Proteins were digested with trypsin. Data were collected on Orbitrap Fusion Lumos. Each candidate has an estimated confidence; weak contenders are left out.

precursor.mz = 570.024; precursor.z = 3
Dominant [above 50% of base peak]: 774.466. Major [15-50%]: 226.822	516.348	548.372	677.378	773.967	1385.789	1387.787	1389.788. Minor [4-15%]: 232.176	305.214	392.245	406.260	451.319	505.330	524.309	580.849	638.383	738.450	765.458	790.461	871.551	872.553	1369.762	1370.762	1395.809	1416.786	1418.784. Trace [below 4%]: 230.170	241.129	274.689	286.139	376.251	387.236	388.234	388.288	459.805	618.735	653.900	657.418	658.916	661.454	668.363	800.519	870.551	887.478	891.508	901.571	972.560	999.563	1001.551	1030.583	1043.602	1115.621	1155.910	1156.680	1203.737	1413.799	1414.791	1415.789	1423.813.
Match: [+304.2071]-SLGDITRLPK[+304.2071]
Assignment confidence: 99%
Competing matches: -
PTMs: a TMTpro tag on the N-terminus and a TMTpro tag on K10
Calculated mass: 1707.0540 Da
Cleavages seen: 8 of 9
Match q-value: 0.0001
Order not fixed by the main ion series: G3-D4
Assigned peaks:
ion	m/z
b4	677.378
y6^2	516.348
y2	548.372
b7^2	524.309
y1	451.319
b5	790.461
cleaved tag	305.214
b1	392.245
b8^2	580.849
b2	505.330
b7-NH3	1030.583
y3	661.454
y2^2	274.689
y9^2	658.916
y5-NH3	901.571
int. LGD	286.139
b6	891.508
y8	1203.737
y5^2	459.805